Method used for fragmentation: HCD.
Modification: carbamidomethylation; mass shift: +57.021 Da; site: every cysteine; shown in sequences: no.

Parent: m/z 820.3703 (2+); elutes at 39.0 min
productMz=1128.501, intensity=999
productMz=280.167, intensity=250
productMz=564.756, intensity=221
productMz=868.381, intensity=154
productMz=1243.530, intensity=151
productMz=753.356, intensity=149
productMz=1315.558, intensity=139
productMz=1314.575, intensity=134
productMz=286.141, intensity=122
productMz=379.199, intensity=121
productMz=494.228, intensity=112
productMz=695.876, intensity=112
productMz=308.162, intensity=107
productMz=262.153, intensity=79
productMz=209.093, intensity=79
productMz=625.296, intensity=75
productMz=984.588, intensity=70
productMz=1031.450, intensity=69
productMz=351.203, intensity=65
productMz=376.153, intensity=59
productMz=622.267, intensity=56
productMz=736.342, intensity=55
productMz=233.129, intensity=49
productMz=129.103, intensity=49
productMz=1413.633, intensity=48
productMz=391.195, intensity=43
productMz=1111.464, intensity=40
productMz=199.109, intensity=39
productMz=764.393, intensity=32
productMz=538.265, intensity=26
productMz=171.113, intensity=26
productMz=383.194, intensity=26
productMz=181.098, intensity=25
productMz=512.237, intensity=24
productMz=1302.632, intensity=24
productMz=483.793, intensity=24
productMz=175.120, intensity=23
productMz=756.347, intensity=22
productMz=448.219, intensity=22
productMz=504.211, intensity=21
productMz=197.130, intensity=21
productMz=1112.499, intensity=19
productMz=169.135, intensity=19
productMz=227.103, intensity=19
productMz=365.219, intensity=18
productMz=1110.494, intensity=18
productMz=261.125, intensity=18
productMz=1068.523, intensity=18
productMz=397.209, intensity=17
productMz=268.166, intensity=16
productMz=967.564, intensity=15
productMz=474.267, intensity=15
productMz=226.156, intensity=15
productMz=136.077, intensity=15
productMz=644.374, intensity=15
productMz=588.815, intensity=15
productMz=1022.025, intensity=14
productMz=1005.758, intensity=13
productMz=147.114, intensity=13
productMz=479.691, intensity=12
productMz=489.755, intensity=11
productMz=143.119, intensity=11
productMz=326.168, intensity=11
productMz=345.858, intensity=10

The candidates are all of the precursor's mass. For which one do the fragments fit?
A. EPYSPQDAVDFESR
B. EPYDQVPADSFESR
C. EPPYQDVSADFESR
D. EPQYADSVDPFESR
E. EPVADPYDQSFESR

Answer E: EPVADPYDQSFESR. Match counts for b and y ions: 6 for A, 7 for B, 6 for C, 6 for D and 18 for E.

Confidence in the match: firm
Labelled peaks:
136.077 imm Y
143.119 internal-VA-CO
169.135 internal-PV-CO
171.113 internal-VA
175.120 y1+
197.130 internal-PV
199.109 a2+
209.093 b2-H2O+
227.103 b2+
233.129 internal-PY-CO
261.125 internal-PY
262.153 y2+
268.166 internal-PVA
286.141 internal-VAD
308.162 b3-H2O+
326.168 b3+
376.153 internal-DPY
379.199 b4-H2O+
383.194 internal-PVAD
391.195 y3+
397.209 b4+
494.228 b5-H2O+
504.211 internal-PYDQ
512.237 b5+
538.265 y4+
564.756 y9++
622.267 y10++
625.296 y5+
753.356 y6+
868.381 y7+
1031.450 y8+
1110.494 y9-H2O+
1111.464 y9-NH3+
1128.501 y9+
1243.530 y10+
1314.575 y11+
1413.633 y12+